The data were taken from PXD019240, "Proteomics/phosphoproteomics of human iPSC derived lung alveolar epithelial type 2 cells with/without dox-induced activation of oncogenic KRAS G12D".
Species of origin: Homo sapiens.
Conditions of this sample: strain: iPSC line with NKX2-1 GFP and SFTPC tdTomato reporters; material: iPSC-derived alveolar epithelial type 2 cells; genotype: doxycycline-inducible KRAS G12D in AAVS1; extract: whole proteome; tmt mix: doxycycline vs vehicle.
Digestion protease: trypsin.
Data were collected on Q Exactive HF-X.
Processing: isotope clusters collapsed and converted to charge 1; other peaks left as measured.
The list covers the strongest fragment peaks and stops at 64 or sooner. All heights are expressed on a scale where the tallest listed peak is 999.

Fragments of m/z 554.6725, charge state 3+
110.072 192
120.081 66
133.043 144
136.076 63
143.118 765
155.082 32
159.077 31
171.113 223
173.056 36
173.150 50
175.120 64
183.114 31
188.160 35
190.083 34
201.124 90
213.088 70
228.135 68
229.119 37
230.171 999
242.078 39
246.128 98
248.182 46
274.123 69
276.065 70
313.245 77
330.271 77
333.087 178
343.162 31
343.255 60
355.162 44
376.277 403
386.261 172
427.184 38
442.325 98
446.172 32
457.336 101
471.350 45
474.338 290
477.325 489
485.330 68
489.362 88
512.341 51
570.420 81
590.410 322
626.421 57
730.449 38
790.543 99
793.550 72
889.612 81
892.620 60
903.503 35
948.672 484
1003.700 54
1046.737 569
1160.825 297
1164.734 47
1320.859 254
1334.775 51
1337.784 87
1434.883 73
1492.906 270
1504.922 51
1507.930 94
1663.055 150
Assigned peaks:
y1 +K(tmt)	376.277
y2 +T	477.325
y3 +I	590.410
y4^2+ +K(tmt)	474.338
y5 +V	1046.737
y8 +DC(cam)L	1434.883
b2 +GL	171.113
b3 +G	228.135
b4 +D	343.162
a2	143.118
int GDC(cam)	333.087
int LGDC(cam)	446.172
int LVK(tmt)	570.420
int C(cam)LVK(tmt)	730.449
immonium C(cam)	133.043
intact tag	230.171
Proposed peptides: {"GLGDC(cam)LVK(tmt)ITK(tmt)": "99%"}
Formula: C68[13C]8H134N16[15N]2O20S; Monoisotopic mass: 1660.9952 Da; Share of listed intensity explained: 52%; Cleavages seen: 8 of 10